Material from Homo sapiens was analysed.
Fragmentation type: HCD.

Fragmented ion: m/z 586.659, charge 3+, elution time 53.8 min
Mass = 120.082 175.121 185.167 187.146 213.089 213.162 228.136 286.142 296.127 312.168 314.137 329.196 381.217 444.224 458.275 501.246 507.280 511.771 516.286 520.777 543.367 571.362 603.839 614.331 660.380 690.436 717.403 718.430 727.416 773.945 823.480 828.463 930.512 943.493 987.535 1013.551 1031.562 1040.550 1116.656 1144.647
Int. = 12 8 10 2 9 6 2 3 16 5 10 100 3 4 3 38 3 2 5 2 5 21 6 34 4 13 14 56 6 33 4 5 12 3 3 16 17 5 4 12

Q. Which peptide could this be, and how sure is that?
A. RTLSLFPDTLLGDPGR - almost certain

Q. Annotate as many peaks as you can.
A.
y1	175.121
y3	329.196
y4	444.224
y5	501.246
y6	614.331
y7	727.416
y8	828.463
y9	943.493
y10	1040.550
y10++	520.777
b4	458.275
b5	571.362
b6	718.430
b8	930.512
b9	1031.562
b9++	516.286
b10	1144.647
y3-NH3	312.168
y10-H2O++	511.771
b9-H2O	1013.551
b9-H2O++	507.280
a5	543.367
a6	690.436
a10	1116.656
int(PD)	213.089
int(LGD)	286.142
int(PDT-H2O)	296.127
int(PDT)	314.137
imm(F)	120.082

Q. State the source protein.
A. Potassium voltage-gated channel subfamily A member 6 (KCNA6, P17658), residues 57 to 72.

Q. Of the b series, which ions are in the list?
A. b4, b5, b6, b8, b9 and b10.

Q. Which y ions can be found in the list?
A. y1, y3, y4, y5, y6, y7, y8, y9 and y10.